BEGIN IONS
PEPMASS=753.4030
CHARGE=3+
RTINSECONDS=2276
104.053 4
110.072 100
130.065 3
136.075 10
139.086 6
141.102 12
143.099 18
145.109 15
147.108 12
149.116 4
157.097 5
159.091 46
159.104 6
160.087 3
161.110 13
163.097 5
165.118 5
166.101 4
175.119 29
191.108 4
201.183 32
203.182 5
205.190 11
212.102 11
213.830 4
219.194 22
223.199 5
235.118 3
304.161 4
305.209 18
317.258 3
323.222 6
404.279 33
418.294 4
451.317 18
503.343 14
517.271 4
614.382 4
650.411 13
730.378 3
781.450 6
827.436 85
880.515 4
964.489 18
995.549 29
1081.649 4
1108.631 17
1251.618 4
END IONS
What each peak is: immonium M (104.053), immonium H (110.072), immonium W (159.091), y1 (175.119), int PN (212.102), int HP (235.118), y2 (304.161), whole tag (305.209), b1 (404.279), b2 (503.343), y5 (517.271), b3 (650.411), y7 (730.378), b4 (781.450), y8 (827.436), b5 (880.515), y9 (964.489), b6 (995.549), b7 (1108.631)
Proposed peptide: (itraq8)-VVFMVDLWHPNVAAAER [firm]
Elemental formula: C97[13C]7H160N27[15N]O26S | Precursor mass error: -5.0 ppm | Residues the ladder does not order: N11-V12

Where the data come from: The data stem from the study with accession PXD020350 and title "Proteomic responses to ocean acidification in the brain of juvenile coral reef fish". Derived from Acanthochromis polyacanthus. Recorded for this sample: material: whole brain; time: juvenile, 5 weeks old; extract: protein, tryptic peptides, SCX fractionated; mixed channels: control and elevated CO2 (short-term, long-term, inter-generational) for sensitive and tolerant parental phenotypes. Protease for the digest: trypsin. Instrument | Q Exactive HF.